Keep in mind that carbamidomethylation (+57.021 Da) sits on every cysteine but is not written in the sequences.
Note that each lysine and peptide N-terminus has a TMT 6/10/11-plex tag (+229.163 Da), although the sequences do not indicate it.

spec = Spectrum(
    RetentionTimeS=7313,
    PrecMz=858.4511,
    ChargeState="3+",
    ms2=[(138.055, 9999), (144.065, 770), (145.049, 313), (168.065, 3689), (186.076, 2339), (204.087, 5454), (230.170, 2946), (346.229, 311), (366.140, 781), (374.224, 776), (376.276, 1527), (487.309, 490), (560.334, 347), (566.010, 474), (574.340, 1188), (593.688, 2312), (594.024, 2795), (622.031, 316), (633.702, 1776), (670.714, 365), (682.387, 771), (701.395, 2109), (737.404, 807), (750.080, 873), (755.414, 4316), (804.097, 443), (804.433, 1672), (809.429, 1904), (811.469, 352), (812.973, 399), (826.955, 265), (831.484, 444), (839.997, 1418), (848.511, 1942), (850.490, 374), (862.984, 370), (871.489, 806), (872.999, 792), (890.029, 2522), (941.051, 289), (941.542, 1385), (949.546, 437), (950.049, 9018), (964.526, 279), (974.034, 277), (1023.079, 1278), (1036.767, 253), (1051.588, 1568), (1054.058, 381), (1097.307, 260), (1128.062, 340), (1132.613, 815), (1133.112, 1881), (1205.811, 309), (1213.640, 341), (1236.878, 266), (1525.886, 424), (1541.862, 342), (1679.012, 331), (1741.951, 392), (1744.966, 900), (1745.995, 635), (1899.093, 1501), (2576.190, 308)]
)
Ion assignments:
376.276	y1 +K
374.224	b2 +GS
487.309	b3 +L
574.340	b4 +S
737.404	b5 +Y
850.490	b6 +L
964.526	b7 +N
346.229	a2
138.055	ox HexNAc fragment
144.065	ox HexNAc fragment
168.065	ox HexNAc-2H2O
186.076	ox HexNAc-H2O
204.087	ox HexNAc
366.140	ox HexHexNAc
566.010	Y0+++
633.702	Y1+++
682.387	Y1+Fuc+++
701.395	Y2+++
750.080	Y2+Fuc+++
755.414	Y3+++
809.429	Y4+++
848.511	Y0++
950.049	Y1++
1023.079	Y1+Fuc++
1051.588	Y2++
1132.613	Y3++
1213.640	Y4++
1899.093	Y1
230.170	intact tag
1133.112	Y3++ isotope
Interpretation: GSLSYLN[Glycan:HexNAc2Hex2Fuc1]VTRK isolated at M+1
Est. probability: 90%
Other possibilities: -
Modified residues: an N-glycan of composition HexNAc2Hex2Fuc1 on N7 | Backbone bonds with an ion: 7 of 10 | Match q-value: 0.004 | Source protein: Cathepsin D (CTSD, P07339) | Observed mass: 2572.331 Da (M+1 peak) | Stretches of unproven order: G1-S2, V8-R10

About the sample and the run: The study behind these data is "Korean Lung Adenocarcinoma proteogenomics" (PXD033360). The sample was obtained from Homo sapiens. Sample conditions: material: lung tissue; clinical group: never-smoker lung adenocarcinoma without EGFR or ALK alteration; extract: tryptic peptides, high-pH reversed-phase fraction, global proteome; fraction: 15. Enzymatic digestion was performed using trypsin. The instrument was Q Exactive, and the fragmentation method was HCD.